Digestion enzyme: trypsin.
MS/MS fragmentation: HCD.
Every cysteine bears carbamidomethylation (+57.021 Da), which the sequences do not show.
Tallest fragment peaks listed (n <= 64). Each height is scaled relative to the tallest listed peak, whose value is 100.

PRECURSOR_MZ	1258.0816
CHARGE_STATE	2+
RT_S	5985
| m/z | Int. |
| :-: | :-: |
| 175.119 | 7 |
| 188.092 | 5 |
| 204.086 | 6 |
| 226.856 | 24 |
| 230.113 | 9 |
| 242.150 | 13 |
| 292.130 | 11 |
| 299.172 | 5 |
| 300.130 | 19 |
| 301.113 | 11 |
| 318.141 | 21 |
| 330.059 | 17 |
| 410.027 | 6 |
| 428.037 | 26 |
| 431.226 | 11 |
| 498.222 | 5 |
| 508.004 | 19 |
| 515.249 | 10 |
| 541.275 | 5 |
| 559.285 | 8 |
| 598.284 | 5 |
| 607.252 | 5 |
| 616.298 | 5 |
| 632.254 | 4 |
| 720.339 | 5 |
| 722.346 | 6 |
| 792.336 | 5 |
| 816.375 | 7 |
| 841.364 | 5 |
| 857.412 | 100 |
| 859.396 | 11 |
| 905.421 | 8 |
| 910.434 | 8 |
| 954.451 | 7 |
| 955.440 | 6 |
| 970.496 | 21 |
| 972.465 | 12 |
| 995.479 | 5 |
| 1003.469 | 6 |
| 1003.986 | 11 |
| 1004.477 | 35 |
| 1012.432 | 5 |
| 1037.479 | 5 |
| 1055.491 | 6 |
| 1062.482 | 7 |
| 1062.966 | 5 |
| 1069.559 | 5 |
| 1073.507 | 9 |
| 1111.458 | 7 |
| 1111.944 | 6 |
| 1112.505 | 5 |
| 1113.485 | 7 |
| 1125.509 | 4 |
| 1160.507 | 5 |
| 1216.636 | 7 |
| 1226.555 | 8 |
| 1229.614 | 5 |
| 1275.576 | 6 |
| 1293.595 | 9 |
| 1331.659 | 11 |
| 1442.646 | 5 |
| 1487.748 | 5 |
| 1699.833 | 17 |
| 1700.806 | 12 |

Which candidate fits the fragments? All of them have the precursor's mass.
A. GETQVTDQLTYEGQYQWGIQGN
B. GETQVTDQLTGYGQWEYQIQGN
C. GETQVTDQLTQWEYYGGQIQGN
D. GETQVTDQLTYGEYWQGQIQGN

GETQVTDQLTGYGQWEYQIQGN, listed as B. A count of matched b and y ions gives 8 for A, 12 for B, 9 for C and 10 for D.

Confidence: high
Assigned peaks: 299.172 (internal IQG); 300.130 (y3-H2O); 301.113 (y3-NH3); 318.141 (y3); 431.226 (y4); 498.222 (b5-NH3); 515.249 (b5); 559.285 (y5); 598.284 (b6-H2O); 607.252 (internal QWEY); 616.298 (b6); 722.346 (y6); 841.364 (b8-H2O); 859.396 (b8); 954.451 (b9-H2O); 955.440 (b9-NH3); 972.465 (b9); 1037.479 (y8); 1055.491 (b10-H2O); 1073.507 (b10); 1112.505 (b11-H2O); 1113.485 (b11-NH3); 1275.576 (b12-H2O); 1293.595 (b12); 1442.646 (y12)